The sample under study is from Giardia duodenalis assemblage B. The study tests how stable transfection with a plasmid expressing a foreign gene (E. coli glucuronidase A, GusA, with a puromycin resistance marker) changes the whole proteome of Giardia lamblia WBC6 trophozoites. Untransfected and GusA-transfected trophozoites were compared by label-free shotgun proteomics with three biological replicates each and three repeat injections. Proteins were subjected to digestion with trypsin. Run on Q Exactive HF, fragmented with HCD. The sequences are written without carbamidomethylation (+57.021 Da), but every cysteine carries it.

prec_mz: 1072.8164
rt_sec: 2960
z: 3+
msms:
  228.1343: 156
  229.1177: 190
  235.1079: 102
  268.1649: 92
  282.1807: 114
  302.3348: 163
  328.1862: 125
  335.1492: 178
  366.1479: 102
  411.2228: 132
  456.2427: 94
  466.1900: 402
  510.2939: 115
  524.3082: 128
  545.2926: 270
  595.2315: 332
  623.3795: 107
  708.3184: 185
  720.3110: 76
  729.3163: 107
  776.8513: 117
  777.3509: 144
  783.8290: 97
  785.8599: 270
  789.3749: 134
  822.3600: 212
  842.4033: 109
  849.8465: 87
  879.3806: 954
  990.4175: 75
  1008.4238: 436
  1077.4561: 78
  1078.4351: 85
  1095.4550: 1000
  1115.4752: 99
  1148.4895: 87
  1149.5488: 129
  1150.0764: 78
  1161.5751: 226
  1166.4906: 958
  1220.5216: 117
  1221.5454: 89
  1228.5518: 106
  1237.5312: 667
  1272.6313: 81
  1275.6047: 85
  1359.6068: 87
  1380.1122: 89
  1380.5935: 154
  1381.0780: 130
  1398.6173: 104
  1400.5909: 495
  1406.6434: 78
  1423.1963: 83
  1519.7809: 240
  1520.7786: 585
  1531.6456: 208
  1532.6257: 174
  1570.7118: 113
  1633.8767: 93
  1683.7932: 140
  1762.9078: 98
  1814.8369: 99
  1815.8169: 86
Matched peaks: 545.2926 (y5) | 1161.5751 (y10) | 783.8290 (b13++) | 1275.6047 (y11) | 1406.6434 (y12)
Putative peptide: CIQSFHGALDCYNMLMNPNYELPTEAK
Estimated confidence: 0.60
Other candidates: something unlisted, probability 0.40
Probable second peptide in the scan: IDVQGGLQDDHGYTALMYAASEGNLEMCR (3+), giving 229.1177 (b2) | 328.1862 (b3) | 335.1492 (y2) | 456.2427 (b4) | 466.1900 (y3) | 595.2315 (y4) | 708.3184 (y5) | 822.3600 (y6) | 879.3806 (y7) | 1008.4238 (y8) | 1095.4550 (y9) | 1166.4906 (y10) | 1237.5312 (y11) | 1398.6173 (b13) | 1400.5909 (y12) | 1570.7118 (b15) | 1683.7932 (b16) | 1814.8369 (b17)